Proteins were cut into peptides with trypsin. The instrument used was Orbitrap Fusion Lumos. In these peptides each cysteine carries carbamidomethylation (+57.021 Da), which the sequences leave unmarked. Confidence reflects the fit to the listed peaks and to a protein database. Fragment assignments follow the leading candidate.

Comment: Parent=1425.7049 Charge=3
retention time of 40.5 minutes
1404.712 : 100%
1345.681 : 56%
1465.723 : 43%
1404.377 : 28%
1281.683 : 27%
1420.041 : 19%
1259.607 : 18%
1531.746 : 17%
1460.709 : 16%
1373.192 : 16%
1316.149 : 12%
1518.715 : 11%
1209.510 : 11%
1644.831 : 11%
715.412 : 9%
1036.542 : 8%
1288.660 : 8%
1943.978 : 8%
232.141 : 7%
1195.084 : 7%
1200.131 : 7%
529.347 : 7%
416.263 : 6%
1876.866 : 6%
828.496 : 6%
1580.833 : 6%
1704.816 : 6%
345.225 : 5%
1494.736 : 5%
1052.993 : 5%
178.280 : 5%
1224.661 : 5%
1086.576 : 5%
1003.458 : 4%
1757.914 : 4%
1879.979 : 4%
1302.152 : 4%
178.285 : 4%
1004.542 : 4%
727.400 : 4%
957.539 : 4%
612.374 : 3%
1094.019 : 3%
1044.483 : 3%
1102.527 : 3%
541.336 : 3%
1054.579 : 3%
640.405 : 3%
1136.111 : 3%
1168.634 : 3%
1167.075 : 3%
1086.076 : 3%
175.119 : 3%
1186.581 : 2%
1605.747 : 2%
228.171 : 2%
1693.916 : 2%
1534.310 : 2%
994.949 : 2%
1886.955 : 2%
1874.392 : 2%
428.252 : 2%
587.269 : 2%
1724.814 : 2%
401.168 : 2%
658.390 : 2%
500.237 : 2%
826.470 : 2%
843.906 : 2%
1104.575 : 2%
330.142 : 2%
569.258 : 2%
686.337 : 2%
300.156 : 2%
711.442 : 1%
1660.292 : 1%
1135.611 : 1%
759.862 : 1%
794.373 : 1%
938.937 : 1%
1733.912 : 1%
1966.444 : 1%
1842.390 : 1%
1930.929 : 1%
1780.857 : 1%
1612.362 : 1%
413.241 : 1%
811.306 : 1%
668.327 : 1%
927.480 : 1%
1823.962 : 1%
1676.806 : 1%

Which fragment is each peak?
- y1 +R, 175.119
- y2 +G, 232.141
- y3 +L, 345.225
- y4 +A, 416.263
- y5 +L, 529.347
- y6 +E, 658.390
- y7 +G, 715.412
- y8 +L, 828.496
- y9 +E, 957.539
- y10 +M[+15.9949], 1104.575
- y12 +PS, 1288.660
- y13 +G, 1345.681
- y14 +D, 1460.709
- y15 +A, 1531.746
- y16 +L, 1644.831
- y17 +I, 1757.914
- y18 +E, 1886.955
- y19 +G, 1943.978
- y20^2 +K, 1036.542
- y21^2 +V, 1086.076
- y22^2 +V, 1135.611
- y23^2 +E, 1200.131
- b3 +SNQ, 330.142
- b7, 811.306
- b10 +NQR, 1209.510
- b13 +PIV, 1518.715
- b13^2, 759.862
- b14 +S, 1605.747
- b15 +V, 1704.816
- b17 +GD, 1876.866
- b17^2, 938.937
- b18^2 +E, 1003.458
- b19^2 +V, 1052.993
- b20^2 +V, 1102.527
- b22^2 +KG, 1195.084
- b23^2 +E, 1259.607
- b24^2 +I, 1316.149
- b27^2 +LAD, 1465.723
- b33^2, 1780.857
- y12-CH4SO, 1224.661
- y13-CH4SO, 1281.683
- y16-CH4SO, 1580.833
- y17-CH4SO, 1693.916
- y19-CH4SO, 1879.979
- y20-CH4SO^2, 1004.542
- b14-H2O^2, 794.373
- b15-H2O^2, 843.906
- b18-NH3^2, 994.949
- b19-NH3^2, 1044.483
- b20-NH3^2, 1094.019
- b22-NH3^2, 1186.581
- p-CH4SO^3, 1404.377
- p-NH3^3, 1420.041
- int VK, 228.171
- int GEI, 300.156
- int VGDE, 401.168
- int GEIL, 413.241
- int KGEI, 428.252
- y21^2 13C, 1086.576
- y22^2 13C, 1136.111
- p-CH4SO^3 13C, 1404.712

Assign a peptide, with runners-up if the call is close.
SNQGTCYNQRPIVSVGDEVVKGEILADGPSM[+15.9949]ELGELALGR
How sure: 99%

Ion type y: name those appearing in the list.
y1, y2, y3, y4, y5, y6, y7, y8, y9, y10, y12, y13, y14, y15, y16, y17, y18, y19, y20, y21, y22 and y23.

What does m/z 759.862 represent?
The peak at m/z 759.862 belongs to b13^2, i.e. the first 13 residues (SNQGTCYNQRPIV), charge 2+.

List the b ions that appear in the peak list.
b3, b7, b10, b13, b14, b15, b17, b18, b19, b20, b22, b23, b24, b27 and b33.

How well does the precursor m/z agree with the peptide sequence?
That is an error of -0.4 ppm, since the calculated m/z is 1425.7055.